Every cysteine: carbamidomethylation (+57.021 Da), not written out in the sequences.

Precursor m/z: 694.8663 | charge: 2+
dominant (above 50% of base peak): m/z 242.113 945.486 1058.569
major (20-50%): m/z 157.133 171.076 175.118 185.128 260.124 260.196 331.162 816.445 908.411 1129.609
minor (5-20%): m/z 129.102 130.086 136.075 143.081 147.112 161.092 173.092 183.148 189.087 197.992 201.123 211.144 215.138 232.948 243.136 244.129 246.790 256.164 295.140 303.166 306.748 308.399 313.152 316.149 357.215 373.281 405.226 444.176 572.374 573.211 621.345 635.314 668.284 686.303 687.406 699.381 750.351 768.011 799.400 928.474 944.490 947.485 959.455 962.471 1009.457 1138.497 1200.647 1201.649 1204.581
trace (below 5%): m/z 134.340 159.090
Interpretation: STAALEEDAQILK
Conf.: 0.99
Calculated monoisotopic mass: 1387.7195 Da
Precursor error: -1.0 ppm
Intensity explained: 71%
Backbone bonds with an ion: 10 of 12
Measured neutral mass: 1387.718 Da
Order not fixed by the main ion series: S1-T2, A9-Q10
Peaks accounted for:
y1 +K: 147.112
y2 +L: 260.196
y3 +I: 373.281
y5 +AQ: 572.374
y6 +D: 687.406
y7 +E: 816.445
y8 +E: 945.486
y9 +L: 1058.569
y10 +A: 1129.609
y11 +A: 1200.647
b2 +ST: 189.087
b3 +A: 260.124
b4 +A: 331.162
y1-H2O: 129.102
y1-NH3: 130.086
b2-H2O: 171.076
b3-H2O: 242.113
b4-H2O: 313.152
a2: 161.092
a4: 303.166
int AA: 143.081
int AL-CO: 157.133
int TA: 173.092
int AL: 185.128
int LE-CO: 215.138
int LE: 243.136
int TAA: 244.129
int AAL: 256.164
int TAAL: 357.215
int EDAQ: 444.176
y11 13C: 1201.649

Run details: Taxon: Homo sapiens. Experimental condition: material: retinal pigment epithelium, organelle-enriched fraction; clinical group: early AMD (Minnesota Grading System stage 2). enzyme=trypsin. Spectra from Orbitrap Fusion Lumos.